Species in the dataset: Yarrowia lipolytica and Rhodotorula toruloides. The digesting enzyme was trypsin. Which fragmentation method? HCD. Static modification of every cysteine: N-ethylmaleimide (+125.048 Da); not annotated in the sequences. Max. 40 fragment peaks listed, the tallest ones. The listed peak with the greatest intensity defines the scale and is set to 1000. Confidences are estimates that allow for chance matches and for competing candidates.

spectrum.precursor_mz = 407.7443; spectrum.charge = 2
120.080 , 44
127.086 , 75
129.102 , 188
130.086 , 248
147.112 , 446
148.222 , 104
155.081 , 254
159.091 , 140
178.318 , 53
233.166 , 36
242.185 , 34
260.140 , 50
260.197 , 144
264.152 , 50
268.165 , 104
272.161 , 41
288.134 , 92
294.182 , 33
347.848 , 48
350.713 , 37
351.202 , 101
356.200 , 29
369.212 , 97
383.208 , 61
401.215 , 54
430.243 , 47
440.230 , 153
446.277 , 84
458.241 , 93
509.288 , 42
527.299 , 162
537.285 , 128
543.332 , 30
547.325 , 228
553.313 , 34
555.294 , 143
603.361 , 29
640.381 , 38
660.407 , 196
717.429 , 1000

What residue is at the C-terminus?
Lysine, written K.

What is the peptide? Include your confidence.
PGLTWIK - 0.99

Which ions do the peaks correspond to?
717.429: y6, 147.112: y1, 155.081: b2, 130.086: y1-NH3, 547.325: y4, 660.407: y5, 129.102: y1-H2O, 527.299: a5, 260.197: y2, 555.294: b5, 159.091: immonium W, 537.285: b5-H2O, 268.165: b3, 351.202: b4-H2O, 369.212: b4, 458.241: internal-GLTW, 288.134: internal-TW, 446.277: y3, 127.086: a2, 383.208: internal-LTW-H2O, 401.215: internal-LTW, 260.140: internal-TW-CO, 272.161: internal-GLT, 242.185: y2-H2O

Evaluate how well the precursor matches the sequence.
With a calculated m/z of 407.7447, the error comes to -1.0 ppm.